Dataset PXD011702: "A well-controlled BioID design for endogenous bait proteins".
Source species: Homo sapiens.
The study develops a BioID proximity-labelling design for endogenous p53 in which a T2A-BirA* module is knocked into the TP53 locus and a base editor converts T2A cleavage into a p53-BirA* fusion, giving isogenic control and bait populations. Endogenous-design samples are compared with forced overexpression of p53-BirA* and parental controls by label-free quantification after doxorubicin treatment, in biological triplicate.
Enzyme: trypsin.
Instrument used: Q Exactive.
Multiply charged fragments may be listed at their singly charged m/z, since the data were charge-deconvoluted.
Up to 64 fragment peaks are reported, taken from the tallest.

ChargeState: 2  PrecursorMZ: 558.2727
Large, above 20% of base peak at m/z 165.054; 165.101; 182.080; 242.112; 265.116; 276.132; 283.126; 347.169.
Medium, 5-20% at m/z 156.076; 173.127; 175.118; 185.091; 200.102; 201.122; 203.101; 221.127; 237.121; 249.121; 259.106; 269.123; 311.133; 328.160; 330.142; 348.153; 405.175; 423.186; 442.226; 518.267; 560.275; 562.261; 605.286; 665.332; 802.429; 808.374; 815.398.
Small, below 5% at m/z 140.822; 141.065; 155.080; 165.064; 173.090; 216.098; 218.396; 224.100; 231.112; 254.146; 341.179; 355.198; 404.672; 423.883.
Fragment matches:
m/z 173.127: int SL-CO
m/z 182.080: y1
m/z 185.091: int TT-H2O
m/z 200.102: int QA
m/z 201.122: int SL
m/z 203.101: int TT
m/z 216.098: int QS
m/z 259.106: b2-NH3
m/z 265.116: y2-H2O
m/z 276.132: b2
m/z 283.126: y2
m/z 328.160: int QAQ
m/z 330.142: b3-NH3
m/z 347.169: b3
m/z 423.186: y4-H2O
m/z 562.261: b5
m/z 815.398: b8-H2O
Proposed sequence: FQAQSLGTTY - secure, 99%
Chemical formula: C50H74N12O17
Monoisotopic mass: 1114.5295 Da
Matched intensity: 61%
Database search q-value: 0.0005
Source protein: Acetyl-CoA carboxylase 1 (ACACA, Q13085)
Protein's organism: Homo sapiens
Precursor neutral mass: 1114.531 Da
Stretches of unproven order: F1-Q2, Q4-S5, L6-T8